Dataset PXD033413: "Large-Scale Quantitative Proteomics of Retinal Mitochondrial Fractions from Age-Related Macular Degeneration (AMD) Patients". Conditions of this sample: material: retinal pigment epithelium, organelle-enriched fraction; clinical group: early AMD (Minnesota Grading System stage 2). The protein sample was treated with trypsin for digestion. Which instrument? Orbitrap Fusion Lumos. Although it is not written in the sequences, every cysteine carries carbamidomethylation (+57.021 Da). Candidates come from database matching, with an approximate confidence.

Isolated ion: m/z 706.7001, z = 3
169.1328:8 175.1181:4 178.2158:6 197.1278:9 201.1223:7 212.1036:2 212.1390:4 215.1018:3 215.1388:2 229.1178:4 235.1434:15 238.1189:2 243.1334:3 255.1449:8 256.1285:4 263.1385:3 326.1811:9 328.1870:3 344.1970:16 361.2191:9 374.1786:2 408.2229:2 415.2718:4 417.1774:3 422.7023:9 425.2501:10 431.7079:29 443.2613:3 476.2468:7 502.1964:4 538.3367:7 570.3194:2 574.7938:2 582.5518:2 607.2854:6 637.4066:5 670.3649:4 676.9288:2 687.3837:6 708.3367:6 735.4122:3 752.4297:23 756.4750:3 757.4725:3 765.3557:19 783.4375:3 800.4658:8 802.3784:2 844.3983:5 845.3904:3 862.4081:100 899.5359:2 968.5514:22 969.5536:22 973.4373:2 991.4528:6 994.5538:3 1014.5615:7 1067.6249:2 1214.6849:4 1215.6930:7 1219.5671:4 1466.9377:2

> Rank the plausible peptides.
YVPR[Deamidated]AVLVDLEPGTMDSVR
Probability correct: 0.85

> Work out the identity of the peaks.
y(1) at 175.12; y(3) at 361.22; y(4) at 476.25; y(5) at 607.29; y(6) at 708.34; y(7) at 765.36; y(8) at 862.41; y(8)^2 at 431.71; y(9) at 991.45; y(11) at 1219.57; b(2) at 263.14; b(6) at 687.38; b(6)^2 at 344.20; b(7) at 800.47; b(8) at 899.54; b(9) at 1014.56; y(7)-H2O^2 at 374.18; y(8)-H2O at 844.40; y(8)-NH3 at 845.39; y(8)-H2O^2 at 422.70; y(9)-H2O at 973.44; b(7)-NH3 at 783.44; a(2) at 235.14; internal-VP-CO at 169.13; internal-VP at 197.13; internal-DL-CO at 201.12; internal-VD at 215.10; internal-LE-CO at 215.14; internal-DL at 229.12; internal-PGT-H2O at 238.12; internal-LE at 243.13; internal-PR[Deamidated] at 255.14; internal-PGT at 256.13; internal-PR[Deamidated]A at 326.18; internal-LVD at 328.19; internal-VPR[Deamidated]A at 425.25; internal-PGTMD at 502.20; internal-PR[Deamidated]AVL at 538.34; internal-PR[Deamidated]AVLV at 637.41

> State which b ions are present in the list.
b2, b6, b7, b8 and b9.

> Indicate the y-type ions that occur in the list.
y1, y3, y4, y5, y6, y7, y8, y9 and y11.